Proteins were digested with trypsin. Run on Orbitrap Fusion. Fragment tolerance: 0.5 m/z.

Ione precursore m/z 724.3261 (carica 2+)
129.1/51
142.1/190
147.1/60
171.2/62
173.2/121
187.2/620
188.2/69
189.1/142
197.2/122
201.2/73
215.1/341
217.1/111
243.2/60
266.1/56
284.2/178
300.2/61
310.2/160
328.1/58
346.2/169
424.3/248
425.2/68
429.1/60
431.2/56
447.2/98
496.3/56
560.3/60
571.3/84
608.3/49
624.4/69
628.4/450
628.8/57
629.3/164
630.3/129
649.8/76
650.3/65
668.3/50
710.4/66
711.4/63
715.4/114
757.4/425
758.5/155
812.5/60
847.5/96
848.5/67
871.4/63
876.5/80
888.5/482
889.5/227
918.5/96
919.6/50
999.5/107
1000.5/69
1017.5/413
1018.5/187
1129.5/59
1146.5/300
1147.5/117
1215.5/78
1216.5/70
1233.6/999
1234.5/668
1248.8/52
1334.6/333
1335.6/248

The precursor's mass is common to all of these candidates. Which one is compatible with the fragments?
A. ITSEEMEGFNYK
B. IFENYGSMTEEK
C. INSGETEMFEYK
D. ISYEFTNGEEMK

A, sequence ITSEEMEGFNYK.

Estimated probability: 99%
Explained peaks:
147.1 → y1+
310.2 → y2+
424.3 → y3+
571.3 → y4+
628.4 → y5+
757.4 → y6+
888.5 → y7+
1017.5 → y8+
1146.5 → y9+
1233.6 → y10+
1334.6 → y11+
215.1 → b2+
431.2 → b4+
560.3 → b5+
129.1 → y1-H2O+
871.4 → y7-NH3+
999.5 → y8-H2O+
1129.5 → y9-NH3+
1215.5 → y10-H2O+
608.3 → y10-H2O++
197.2 → b2-H2O+
284.2 → b3-H2O+
187.2 → a2+
715.4 → precursor-H2O++
425.2 → y3+ iso1
758.5 → y6+ iso1
889.5 → y7+ iso1
1018.5 → y8+ iso1
1147.5 → y9+ iso1
1234.5 → y10+ iso1
1335.6 → y11+ iso1